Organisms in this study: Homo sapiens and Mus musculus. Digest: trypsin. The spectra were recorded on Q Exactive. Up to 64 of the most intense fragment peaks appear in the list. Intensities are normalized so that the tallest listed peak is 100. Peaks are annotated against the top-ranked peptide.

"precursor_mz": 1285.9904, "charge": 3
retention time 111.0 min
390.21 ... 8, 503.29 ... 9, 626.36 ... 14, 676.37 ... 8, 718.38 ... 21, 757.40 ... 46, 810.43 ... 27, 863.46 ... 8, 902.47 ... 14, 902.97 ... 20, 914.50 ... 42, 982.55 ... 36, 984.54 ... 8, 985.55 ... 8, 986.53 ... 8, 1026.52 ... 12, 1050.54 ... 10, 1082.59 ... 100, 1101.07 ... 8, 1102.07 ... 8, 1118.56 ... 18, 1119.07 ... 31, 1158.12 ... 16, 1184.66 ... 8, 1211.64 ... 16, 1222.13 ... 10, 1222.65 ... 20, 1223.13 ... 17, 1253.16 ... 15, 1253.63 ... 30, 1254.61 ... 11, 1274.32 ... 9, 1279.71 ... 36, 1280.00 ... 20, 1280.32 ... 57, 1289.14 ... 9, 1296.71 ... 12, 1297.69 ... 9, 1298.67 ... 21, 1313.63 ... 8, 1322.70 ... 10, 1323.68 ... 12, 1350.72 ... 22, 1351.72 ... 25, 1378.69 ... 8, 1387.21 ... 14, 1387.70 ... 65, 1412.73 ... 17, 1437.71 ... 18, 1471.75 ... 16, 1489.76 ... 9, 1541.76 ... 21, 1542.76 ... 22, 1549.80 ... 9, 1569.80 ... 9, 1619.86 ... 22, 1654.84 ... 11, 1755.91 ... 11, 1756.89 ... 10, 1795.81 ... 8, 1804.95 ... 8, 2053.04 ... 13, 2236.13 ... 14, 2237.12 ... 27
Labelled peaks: {"y3": 390.21, "y4": 503.29, "y6": 718.38, "y8": 914.50, "y9": 985.55, "y10": 1082.59, "y11": 1211.64, "y12": 1298.67, "y13": 1412.73, "y14": 1541.76, "y15": 1654.84, "y16": 1755.91, "y19^2+": 1026.52, "y21": 2236.13, "y21^2+": 1118.56, "y30^2+": 1549.80, "b5": 626.36, "b6": 757.40, "b8": 982.55, "b12": 1350.72, "b15": 1619.86, "b15^2+": 810.43, "b17^2+": 902.47, "b19^2+": 986.53, "b20^2+": 1050.54, "b21^2+": 1101.07, "b23^2+": 1222.13, "b26^2+": 1387.21, "b26-17^2+": 1378.69, "precursor-17^3+": 1280.00, "b17^2+ M+1": 902.97, "y21^2+ M+1": 1119.07, "b12 M+1": 1351.72, "y14 M+1": 1542.76, "y21 M+1": 2237.12}
Hits:
* RVEIQMPKPAEAPTAPSPAQTLENSEPAPVSQLQSR as its M+1 isotope [tentative]
* RVEIQMPKPAEAPTAPSPAQ(deam)TLENSEPAPVSQLQSR [doubtful]
* RVEIQMPKPAEAPTAPSPAQTLEN(deam)SEPAPVSQLQSR [doubtful]
Precursor neutral mass: 3854.949 Da (M+1 peak)